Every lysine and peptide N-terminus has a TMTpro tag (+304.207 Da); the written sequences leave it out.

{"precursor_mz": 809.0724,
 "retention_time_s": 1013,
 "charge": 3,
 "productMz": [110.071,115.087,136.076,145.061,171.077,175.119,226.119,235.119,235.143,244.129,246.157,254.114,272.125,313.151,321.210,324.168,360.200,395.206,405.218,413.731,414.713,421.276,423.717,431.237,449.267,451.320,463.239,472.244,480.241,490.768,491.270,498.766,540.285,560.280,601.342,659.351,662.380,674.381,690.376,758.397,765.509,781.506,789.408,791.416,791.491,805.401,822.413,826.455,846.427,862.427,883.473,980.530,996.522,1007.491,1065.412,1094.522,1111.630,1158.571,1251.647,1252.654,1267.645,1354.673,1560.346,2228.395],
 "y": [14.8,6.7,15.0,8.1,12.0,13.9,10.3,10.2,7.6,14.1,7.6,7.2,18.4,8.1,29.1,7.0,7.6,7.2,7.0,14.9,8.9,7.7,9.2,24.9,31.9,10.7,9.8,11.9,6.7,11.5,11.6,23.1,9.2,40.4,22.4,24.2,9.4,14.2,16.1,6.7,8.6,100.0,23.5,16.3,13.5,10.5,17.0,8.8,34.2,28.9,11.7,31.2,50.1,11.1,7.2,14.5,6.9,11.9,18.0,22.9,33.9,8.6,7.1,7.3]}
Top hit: GSPGADGPAGSP(+15.99)GTP(+15.99)GPQGIAGQR (medium, 70%)
Measured neutral mass: 2424.195 Da
Peaks accounted for:
| m/z | ion |
|---|---|
| 996.522 | y10 |
| 846.427 | b7 |
| 1267.645 | y13 |
| 449.267 | b2 |
| 431.237 | y4 |
| 789.408 | b6 |
| 498.766 | y10++ |
| 601.342 | y6 |
| 272.125 | int P(+15.99)GT |
| 413.731 | y8++ |
| 674.381 | b5 |
| 175.119 | y1 |
| 1158.571 | b11 |
| 883.473 | y9 |
| 226.119 | int PGA |
| 540.285 | y11-H2O++ |
| 826.455 | y8 |
| 1354.673 | y14 |
| 313.151 | int SPGA |
| 421.276 | a2 |
| 360.200 | y3 |
| 254.114 | int P(+15.99)GT-H2O |
| 405.218 | y8-NH3++ |

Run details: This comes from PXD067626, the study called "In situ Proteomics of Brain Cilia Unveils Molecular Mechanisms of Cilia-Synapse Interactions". This one is from Mus musculus. Recorded for this sample: extract: streptavidin-enriched biotinylated proteins; fraction: fraction 3. The protease used was trypsin. Peptide fragmentation: HCD.